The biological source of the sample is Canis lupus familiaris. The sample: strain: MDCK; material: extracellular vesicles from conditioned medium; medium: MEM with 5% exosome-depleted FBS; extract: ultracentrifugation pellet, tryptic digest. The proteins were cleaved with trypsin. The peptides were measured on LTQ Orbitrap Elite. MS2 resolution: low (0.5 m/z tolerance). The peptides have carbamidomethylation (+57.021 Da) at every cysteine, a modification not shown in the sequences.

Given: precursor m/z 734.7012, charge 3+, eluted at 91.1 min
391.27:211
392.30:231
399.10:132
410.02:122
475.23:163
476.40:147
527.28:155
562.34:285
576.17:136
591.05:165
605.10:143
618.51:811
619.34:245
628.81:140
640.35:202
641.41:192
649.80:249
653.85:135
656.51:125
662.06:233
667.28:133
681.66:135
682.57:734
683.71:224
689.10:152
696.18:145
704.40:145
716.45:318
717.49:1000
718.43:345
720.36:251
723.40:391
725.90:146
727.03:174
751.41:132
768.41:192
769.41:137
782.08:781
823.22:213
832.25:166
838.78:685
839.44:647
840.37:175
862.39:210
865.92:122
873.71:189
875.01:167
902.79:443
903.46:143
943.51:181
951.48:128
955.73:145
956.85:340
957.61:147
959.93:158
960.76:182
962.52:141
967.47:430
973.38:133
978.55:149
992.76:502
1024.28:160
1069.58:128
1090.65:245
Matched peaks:
y3 399.10
y4 527.28
y5 640.35
y6 768.41
y7 839.44
y8 967.47
y12++ 725.90
b10++ 618.51
b11++ 682.57
b13++ 782.08
b14++ 838.78
b15++ 902.79
b16++ 959.93
b17++ 1024.28
y6-NH3 751.41
y7 isotope 840.37
Ranking:
  KLHDEEIQELQAQIQDQH: high
Mass error: +4.8 ppm; Matched intensity: 37%; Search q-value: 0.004; Neutral mass: 2201.082 Da; Cleavage: one end was not made by the enzyme